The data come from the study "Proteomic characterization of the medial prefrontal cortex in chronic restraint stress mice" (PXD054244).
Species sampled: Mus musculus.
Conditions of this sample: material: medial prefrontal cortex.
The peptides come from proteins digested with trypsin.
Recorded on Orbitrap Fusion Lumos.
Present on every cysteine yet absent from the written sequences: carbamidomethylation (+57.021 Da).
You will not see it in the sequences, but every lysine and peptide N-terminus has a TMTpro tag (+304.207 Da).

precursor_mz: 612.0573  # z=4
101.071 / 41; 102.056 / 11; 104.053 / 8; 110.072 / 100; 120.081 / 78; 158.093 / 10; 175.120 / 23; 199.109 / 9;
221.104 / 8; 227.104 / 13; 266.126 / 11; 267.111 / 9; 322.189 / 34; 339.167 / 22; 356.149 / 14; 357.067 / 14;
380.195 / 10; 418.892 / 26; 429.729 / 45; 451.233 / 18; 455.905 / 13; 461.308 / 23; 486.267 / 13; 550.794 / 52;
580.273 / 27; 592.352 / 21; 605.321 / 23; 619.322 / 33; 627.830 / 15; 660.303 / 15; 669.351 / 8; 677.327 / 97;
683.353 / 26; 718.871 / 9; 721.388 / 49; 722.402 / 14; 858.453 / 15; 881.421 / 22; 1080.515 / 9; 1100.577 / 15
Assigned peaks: {"y1": 175.120, "y2": 322.189, "y3": 451.233, "y4": 580.273, "y5": 677.327, "y5²⁺": 339.167, "y7": 881.421, "y9": 1080.515, "b2": 461.308, "b3": 592.352, "b4": 721.388, "b5": 858.453, "b5²⁺": 429.729, "b6²⁺": 486.267, "b7": 1100.577, "b7²⁺": 550.794, "b8²⁺": 619.322, "b9²⁺": 683.353, "b9³⁺": 455.905, "b10²⁺": 718.871, "y1-NH3": 158.093, "y5-NH3": 660.303, "PE-CO internal": 199.109, "PE internal": 227.104, "HQ internal": 266.126, "EH internal": 267.111, "PEE internal": 356.149, "EHL internal": 380.195, "immonium Q": 101.071, "immonium E": 102.056, "immonium M": 104.053, "immonium H": 110.072, "immonium F": 120.081}
Possible sequences:
1) GVMEHLEHQAQGFPEEFR, 99%
Modified residues: only the fixed ones
Elemental formula: C102[13C]7H162N28[15N]2O32S
Calculated mass: 2444.1868 Da
Cleavages seen: 15 of 17
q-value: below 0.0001
Protein: Spectrin beta chain, erythrocytic (Sptb, P15508)